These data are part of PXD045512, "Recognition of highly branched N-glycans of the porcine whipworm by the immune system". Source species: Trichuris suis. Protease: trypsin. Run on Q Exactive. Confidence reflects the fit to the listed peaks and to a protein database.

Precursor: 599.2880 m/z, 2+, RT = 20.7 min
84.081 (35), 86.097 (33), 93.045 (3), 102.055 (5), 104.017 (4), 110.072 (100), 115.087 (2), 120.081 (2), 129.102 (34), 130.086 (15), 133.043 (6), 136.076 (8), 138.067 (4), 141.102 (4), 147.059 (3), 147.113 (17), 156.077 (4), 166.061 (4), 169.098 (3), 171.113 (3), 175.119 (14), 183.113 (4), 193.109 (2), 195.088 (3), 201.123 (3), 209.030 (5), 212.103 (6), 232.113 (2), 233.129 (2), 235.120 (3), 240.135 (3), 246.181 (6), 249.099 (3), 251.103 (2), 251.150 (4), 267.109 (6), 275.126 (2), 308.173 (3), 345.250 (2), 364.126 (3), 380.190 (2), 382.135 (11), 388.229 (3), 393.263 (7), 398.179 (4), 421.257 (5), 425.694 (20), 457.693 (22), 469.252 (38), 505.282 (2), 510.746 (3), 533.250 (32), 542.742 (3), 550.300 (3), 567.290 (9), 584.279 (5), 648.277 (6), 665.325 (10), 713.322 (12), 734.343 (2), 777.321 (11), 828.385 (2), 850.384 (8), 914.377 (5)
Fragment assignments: 175.119 y1, 533.250 y4, 648.277 y5, 777.321 y6, 914.377 y7, 457.693 y7^2, 542.742 y9^2, 171.113 b2, 421.257 b4, 550.300 b5, 665.325 b6, 469.252 y4-CH4SO, 584.279 y5-CH4SO, 713.322 y6-CH4SO, 850.384 y7-CH4SO, 425.694 y7-CH4SO^2, 510.746 y9-CH4SO^2, 393.263 a4, 567.290 parent-CH4SO^2, 249.099 int HE-H2O, 251.150 int IH, 267.109 int HE, 308.173 int GIH, 364.126 int HED-H2O, 380.190 int IHE, 382.135 int HED, 86.097 imm L/I, 102.055 imm E, 110.072 imm H
Best match: LGIHEDPM(ox)NR
Confidence: almost certain
Runners-up: -
Precursor error: +0.5 ppm
Intensity explained: 65%
Bonds covered: 7 of 9
Organism: Trichuris suis
Residues whose order the peaks leave open: P7-N9